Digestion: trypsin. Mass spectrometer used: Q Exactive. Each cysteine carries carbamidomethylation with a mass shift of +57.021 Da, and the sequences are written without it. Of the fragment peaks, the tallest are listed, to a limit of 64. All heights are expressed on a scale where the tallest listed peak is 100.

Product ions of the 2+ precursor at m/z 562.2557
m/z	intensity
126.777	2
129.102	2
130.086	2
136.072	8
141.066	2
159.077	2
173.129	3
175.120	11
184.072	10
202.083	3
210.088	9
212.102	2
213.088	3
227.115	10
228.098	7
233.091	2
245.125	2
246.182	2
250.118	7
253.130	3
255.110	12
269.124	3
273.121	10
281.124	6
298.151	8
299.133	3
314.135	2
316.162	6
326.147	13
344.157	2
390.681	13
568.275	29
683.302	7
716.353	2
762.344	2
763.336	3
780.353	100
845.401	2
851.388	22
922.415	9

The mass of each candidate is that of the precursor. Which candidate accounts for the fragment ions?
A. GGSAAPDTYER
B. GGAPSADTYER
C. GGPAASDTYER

Answer: A (GGSAAPDTYER).

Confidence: 0.99
Fragment assignments: 141.066 int. SA-H2O; 159.077 int. SA; 175.120 y_1; 184.072 b_3-H2O; 202.083 b_3; 213.088 int. PD; 245.125 a_4; 255.110 b_4-H2O; 273.121 b_4; 314.135 int. PDT; 316.162 a_5; 326.147 b_5-H2O; 344.157 b_5; 390.681 y_6(2+); 568.275 y_4; 683.302 y_5; 762.344 y_6-H2O; 780.353 y_6; 851.388 y_7